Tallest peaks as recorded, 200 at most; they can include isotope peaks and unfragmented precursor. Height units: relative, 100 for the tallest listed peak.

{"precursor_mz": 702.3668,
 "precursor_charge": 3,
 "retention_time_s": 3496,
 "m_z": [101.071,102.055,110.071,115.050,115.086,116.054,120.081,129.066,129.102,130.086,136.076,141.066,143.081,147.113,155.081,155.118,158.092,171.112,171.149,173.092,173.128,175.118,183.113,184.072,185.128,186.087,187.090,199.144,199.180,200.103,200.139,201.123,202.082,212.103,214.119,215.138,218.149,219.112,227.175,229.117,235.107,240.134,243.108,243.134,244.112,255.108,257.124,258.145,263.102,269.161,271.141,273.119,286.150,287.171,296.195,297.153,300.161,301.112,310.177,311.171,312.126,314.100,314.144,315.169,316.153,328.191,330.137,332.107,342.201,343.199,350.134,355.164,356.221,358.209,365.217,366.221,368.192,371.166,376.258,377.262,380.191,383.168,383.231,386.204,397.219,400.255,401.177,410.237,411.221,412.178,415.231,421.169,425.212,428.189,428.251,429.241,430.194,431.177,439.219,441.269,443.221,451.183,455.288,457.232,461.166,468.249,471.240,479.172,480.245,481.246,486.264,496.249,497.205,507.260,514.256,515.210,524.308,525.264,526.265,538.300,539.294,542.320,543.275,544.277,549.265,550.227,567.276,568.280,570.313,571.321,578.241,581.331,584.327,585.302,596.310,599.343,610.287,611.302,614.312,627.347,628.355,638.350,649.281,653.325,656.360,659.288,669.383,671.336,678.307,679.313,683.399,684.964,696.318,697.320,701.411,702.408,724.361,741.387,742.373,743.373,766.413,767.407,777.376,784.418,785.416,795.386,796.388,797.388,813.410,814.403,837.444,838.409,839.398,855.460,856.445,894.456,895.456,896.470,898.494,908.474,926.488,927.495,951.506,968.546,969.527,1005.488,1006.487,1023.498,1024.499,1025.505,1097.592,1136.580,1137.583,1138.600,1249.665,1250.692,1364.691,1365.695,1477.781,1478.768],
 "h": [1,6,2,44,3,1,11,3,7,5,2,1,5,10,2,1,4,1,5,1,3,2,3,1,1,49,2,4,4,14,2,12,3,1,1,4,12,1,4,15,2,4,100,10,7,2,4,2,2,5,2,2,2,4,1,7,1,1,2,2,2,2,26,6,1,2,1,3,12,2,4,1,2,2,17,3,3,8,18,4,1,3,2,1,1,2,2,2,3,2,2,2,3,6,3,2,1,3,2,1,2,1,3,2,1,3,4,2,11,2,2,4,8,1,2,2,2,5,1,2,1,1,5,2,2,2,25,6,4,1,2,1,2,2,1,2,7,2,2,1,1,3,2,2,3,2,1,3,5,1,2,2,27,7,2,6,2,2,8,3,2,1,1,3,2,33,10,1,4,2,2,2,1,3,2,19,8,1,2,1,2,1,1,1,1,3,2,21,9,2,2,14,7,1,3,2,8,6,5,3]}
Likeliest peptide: [+43.0058]-AAGAGGSIIDILEVVESDFAK, probability 0.90
Theoretical neutral mass: 2104.0688 Da; Error: +4.6 ppm; Cleavages seen: 19 of 20; Order not shown by the fragments: S7-I8
Explained peaks: 101.071 int. AG-CO, 102.055 Imm-E, 115.050 b1, 116.054 b1 13C, 120.081 Imm-F, 129.066 int. AG, 129.102 y1-H2O, 130.086 y1-NH3, 147.113 y1, 158.092 a2, 171.149 int. VV-CO, 183.113 y3++, 184.072 int. GGS-H2O, 186.087 b2, 187.090 b2 13C, 199.144 int. VV, 199.180 int. II-CO, 200.103 int. AGA, 200.139 y2-H2O, 201.123 y2-NH3, 202.082 int. GGS, 215.138 int. LE-CO, 218.149 y2, 219.112 int. FA, 227.175 int. II, 229.117 int. ID, 235.107 int. DF-CO, 240.134 int. GSI-H2O, 243.108 b3, 243.134 int. LE, 244.112 b3 13C, 257.124 int. AGAG, 258.145 int. GSI, 263.102 int. DF, 273.119 int. AGGS, 286.150 a4, 314.100 int. ESD-H2O, 314.144 b4, 332.107 int. ESD, 342.201 int. IID, 350.134 int. SDF, 365.217 y3, 366.221 y3 13C, 371.166 b5, 421.169 int. SDFA, 428.189 b6, 431.177 int. VESD, 439.219 y8-NH3++, 441.269 int. LEVV, 455.288 int. IIDI, 457.232 int. EVVE, 471.240 int. DILE, 480.245 y4, 481.246 y4 13C, 497.205 b7-H2O, 549.265 y5-H2O, 567.276 y5, 568.280 y5 13C, 610.287 b8-H2O, 678.307 y6-H2O, 679.313 y6-H2O 13C, 696.318 y6, 697.320 y6 13C, 741.387 b9, 777.376 y7-H2O, 795.386 y7, 796.388 y7 13C, 797.388 y7 13C2, 838.409 b10-H2O, 894.456 y8, 895.456 y8 13C, 1005.488 y9-H2O, 1006.487 y9-H2O 13C, 1023.498 y9, 1024.499 y9 13C, 1025.505 y9 13C2, 1136.580 y10, 1137.583 y10 13C, 1249.665 y11, 1364.691 y12, 1365.695 y12 13C, 1477.781 y13

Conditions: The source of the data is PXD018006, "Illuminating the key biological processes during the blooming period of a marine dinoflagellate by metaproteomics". Sample source (organism): Prorocentrum donghaiense. Conditions of this sample: material: cells (field phytoplankton); setting: coastal sea, dinoflagellate bloom area; extract: tryptic peptides, high-pH reversed-phase fraction. Proteolytic enzyme: trypsin. The mass spectrometer used was Q Exactive HF, with HCD as the fragmentation method.